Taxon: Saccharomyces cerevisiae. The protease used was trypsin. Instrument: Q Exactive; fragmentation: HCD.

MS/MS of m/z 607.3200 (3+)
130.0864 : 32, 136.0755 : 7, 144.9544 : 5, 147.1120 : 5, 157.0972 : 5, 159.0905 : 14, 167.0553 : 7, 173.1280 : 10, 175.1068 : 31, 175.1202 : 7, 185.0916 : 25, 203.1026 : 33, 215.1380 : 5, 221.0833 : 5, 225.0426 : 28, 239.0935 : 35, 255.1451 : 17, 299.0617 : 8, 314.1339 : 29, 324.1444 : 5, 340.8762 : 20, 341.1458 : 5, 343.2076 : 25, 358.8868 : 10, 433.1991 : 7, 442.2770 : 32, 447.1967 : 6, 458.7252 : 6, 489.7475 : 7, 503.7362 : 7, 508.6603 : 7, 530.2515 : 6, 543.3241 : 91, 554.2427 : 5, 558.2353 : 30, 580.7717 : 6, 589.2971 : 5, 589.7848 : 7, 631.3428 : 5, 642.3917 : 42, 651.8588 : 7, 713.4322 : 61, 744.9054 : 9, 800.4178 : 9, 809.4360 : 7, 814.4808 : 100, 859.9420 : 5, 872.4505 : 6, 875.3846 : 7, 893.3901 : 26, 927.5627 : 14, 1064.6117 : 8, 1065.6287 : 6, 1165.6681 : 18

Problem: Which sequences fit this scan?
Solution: TTEWHTHITAVTVAPR (almost certain)

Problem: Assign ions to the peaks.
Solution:
- y1 +R, 175.1202
- y3 +AP, 343.2076
- y4 +V, 442.2770
- y5 +T, 543.3241
- y6 +V, 642.3917
- y7 +A, 713.4322
- y8 +T, 814.4808
- y9 +I, 927.5627
- y10 +H, 1064.6117
- y11 +T, 1165.6681
- y12(2+) +H, 651.8588
- y13(2+) +W, 744.9054
- y14(2+) +E, 809.4360
- y15(2+) +T, 859.9420
- b2 +TT, 203.1026
- b7, 893.3901
- b7(2+), 447.1967
- b8(2+) +I, 503.7362
- b10(2+) +TA, 589.7848
- y2-NH3, 255.1451
- y14-H2O(2+), 800.4178
- b2-H2O, 185.0916
- b3-H2O, 314.1339
- b7-H2O, 875.3846
- b10-H2O(2+), 580.7717
- a2, 175.1068
- internal IT, 215.1380
- internal WH, 324.1444
- imm. W, 159.0905

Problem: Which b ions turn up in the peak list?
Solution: b2, b7, b8 and b10.

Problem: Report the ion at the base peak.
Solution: m/z 814.4808, ion y8, the last 8 residues (TAVTVAPR), charge 1+.

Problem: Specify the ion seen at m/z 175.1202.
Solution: The ion observed at m/z 175.1202 is y1. It represents the last residue (R), charge 1+.